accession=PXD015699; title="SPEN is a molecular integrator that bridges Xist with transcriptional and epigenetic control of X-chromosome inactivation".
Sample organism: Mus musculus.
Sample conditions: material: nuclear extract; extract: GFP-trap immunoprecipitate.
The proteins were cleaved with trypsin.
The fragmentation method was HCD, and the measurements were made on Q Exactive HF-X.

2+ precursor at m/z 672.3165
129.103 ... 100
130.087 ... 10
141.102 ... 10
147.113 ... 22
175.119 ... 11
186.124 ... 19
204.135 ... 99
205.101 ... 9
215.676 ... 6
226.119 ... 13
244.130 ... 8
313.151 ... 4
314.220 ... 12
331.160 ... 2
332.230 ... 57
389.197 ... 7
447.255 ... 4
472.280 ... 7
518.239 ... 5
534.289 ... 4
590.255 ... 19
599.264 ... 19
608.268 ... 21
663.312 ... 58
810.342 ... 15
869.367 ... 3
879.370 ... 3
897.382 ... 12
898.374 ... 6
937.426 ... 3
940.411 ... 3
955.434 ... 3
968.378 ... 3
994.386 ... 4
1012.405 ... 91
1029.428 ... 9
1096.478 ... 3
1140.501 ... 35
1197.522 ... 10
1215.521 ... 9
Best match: TMREEYSDKGK - secure, 99%
PTMs: none | Calculated monoisotopic mass: 1342.6187 Da | Precursor error: -0.2 ppm | Explained intensity: 86% | Backbone bonds with an ion: 7 of 10 | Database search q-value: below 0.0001
What each peak is:
* 129.103 = y1-H2O
* 130.087 = y1-NH3
* 147.113 = y1
* 186.124 = y2-H2O
* 204.135 = y2
* 205.101 = a2
* 244.130 = internal DK
* 313.151 = internal SDK-H2O
* 314.220 = y3-H2O
* 331.160 = internal SDK
* 332.230 = y3
* 389.197 = b3
* 447.255 = y4
* 518.239 = b4
* 534.289 = y5
* 590.255 = b10-H2O^2+
* 599.264 = b10^2+
* 663.312 = precursor-H2O^2+
* 810.342 = b6
* 879.370 = b7-H2O
* 897.382 = b7
* 937.426 = y8-H2O
* 955.434 = y8
* 994.386 = b8-H2O
* 1012.405 = b8
* 1140.501 = b9
* 1197.522 = b10